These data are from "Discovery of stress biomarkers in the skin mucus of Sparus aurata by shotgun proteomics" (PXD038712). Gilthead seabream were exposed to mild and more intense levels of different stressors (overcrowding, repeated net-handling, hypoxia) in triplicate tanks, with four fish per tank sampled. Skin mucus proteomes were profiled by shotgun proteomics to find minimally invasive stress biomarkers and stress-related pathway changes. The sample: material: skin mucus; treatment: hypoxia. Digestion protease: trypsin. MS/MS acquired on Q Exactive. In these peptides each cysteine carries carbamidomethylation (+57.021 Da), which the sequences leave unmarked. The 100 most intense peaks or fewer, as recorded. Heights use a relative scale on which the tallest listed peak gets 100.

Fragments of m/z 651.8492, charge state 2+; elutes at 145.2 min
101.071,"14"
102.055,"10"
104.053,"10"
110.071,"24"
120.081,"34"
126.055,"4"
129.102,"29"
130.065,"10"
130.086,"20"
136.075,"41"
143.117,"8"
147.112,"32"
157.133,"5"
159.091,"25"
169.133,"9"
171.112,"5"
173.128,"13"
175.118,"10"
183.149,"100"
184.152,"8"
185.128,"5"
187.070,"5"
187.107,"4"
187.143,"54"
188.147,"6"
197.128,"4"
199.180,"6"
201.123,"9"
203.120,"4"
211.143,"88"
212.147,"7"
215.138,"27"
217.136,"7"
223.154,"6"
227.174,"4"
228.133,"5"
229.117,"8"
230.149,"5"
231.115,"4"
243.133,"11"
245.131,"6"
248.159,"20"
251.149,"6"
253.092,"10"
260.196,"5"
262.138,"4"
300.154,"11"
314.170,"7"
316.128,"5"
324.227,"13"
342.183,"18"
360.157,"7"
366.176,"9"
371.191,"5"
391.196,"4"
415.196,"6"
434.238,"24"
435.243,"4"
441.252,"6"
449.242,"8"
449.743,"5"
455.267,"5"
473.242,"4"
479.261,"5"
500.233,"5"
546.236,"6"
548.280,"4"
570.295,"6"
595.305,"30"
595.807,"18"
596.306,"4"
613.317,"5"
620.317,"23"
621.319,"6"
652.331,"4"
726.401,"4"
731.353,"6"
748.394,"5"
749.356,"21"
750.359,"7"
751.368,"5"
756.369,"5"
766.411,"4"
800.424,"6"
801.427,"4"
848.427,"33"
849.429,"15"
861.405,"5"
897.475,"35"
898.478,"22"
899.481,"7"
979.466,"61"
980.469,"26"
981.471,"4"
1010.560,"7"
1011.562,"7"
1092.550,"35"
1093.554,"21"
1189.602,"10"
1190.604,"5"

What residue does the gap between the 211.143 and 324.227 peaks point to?
The spacing of 113.084 matches leucine or isoleucine (L/I), whose residue mass is 113.084.

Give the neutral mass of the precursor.
The value is 1301.684 Da, the product of (m/z − 1.00728) and 2.

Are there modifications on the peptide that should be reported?
No reportable modification.

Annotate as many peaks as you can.
y1 +K at 147.112, y2 +T at 248.159, y3 +W at 434.238, y4 +W at 620.317, y5 +E at 749.356, y6 +V at 848.427, y7 +M at 979.466, y8 +L at 1092.550, y9 +P at 1189.602, y9^2+ at 595.305, b2 +LP at 211.143, b3 +L at 324.227, b4 +M at 455.267, y1-H2O at 129.102, y1-NH3 at 130.086, y2-H2O at 230.149, y5-H2O at 731.353, y5-H2O^2+ at 366.176, a2 at 183.149, int VE-CO at 201.123, int MV-CO at 203.120, int LM-CO at 217.136, int VE at 229.117, int MV at 231.115, int LM at 245.131, int EW at 316.128, int PLM at 342.183, int MVE at 360.157, int VEW at 415.196, int PLMV at 441.252, int LMVE at 473.242, int MVEW at 546.236, int PLMVE at 570.295, int PLMVEW at 756.369, Imm-E at 102.055, Imm-M at 104.053, Imm-W at 159.091, a2 isotope at 184.152, b2 isotope at 212.147, y3 isotope at 435.243, y9^2+ isotope at 595.807, y9^2+ 2nd isotope at 596.306, y4 isotope at 621.319, y5 isotope at 750.359, y5 2nd isotope at 751.368, y6 isotope at 849.429, y7 isotope at 980.469, y7 2nd isotope at 981.471, y8 isotope at 1093.554, y9 isotope at 1190.604

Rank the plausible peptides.
#1 LPLMVEWWTK (secure)